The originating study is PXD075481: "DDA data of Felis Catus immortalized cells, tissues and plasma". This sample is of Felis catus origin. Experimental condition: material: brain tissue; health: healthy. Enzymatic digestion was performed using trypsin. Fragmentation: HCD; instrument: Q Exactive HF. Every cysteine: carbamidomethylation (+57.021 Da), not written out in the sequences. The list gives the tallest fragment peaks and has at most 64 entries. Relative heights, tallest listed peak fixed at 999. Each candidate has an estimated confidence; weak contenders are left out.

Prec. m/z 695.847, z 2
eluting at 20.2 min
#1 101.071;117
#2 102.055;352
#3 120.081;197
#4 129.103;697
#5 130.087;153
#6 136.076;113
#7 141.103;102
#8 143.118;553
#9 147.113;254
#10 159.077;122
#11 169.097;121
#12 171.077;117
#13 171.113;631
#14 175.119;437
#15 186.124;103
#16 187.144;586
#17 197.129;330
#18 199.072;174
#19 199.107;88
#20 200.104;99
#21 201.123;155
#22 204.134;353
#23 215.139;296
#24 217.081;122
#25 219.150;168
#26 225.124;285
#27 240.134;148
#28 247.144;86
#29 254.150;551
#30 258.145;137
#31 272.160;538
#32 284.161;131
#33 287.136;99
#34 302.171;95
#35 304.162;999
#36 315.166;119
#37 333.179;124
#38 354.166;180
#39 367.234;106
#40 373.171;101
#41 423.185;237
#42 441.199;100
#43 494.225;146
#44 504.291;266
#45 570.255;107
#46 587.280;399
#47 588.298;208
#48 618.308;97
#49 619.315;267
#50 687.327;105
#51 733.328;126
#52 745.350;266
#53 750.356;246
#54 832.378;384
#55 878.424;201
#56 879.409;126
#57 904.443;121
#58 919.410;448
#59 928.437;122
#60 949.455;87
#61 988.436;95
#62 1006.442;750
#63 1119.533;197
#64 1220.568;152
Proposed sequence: AVTLSSSGTPADER
Reliability: 99%
PTMs: none | Calculated monoisotopic mass: 1389.6736 Da | Intensity explained: 60% | Cleavages seen: 9 of 13 | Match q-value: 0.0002 | Protein match: PIPK domain-containing protein (PIP5K1C, A0ABI8AS82) | Observed mass: 1389.679 Da | Residues whose order the peaks leave open: A1-V2, G8-T9, P10-D12
Explained peaks:
m/z 175.119: y1
m/z 304.162: y2
m/z 587.280: y5
m/z 745.350: y7
m/z 832.378: y8
m/z 919.410: y9
m/z 1006.442: y10
m/z 1119.533: y11
m/z 1220.568: y12
m/z 171.113: b2
m/z 272.160: b3
m/z 287.136: y2-NH3
m/z 570.255: y5-NH3
m/z 988.436: y10-H2O
m/z 254.150: b3-H2O
m/z 367.234: b4-H2O
m/z 143.118: a2
m/z 687.327: parent-NH3++
m/z 141.103: PA-CO internal
m/z 159.077: GT internal
m/z 169.097: PA internal
m/z 187.144: TL-CO internal
m/z 197.129: TL-H2O internal
m/z 199.107: TP internal
m/z 201.123: VT internal
m/z 215.139: TL internal
m/z 284.161: TLS-H2O internal
m/z 302.171: TLS internal
m/z 102.055: immonium E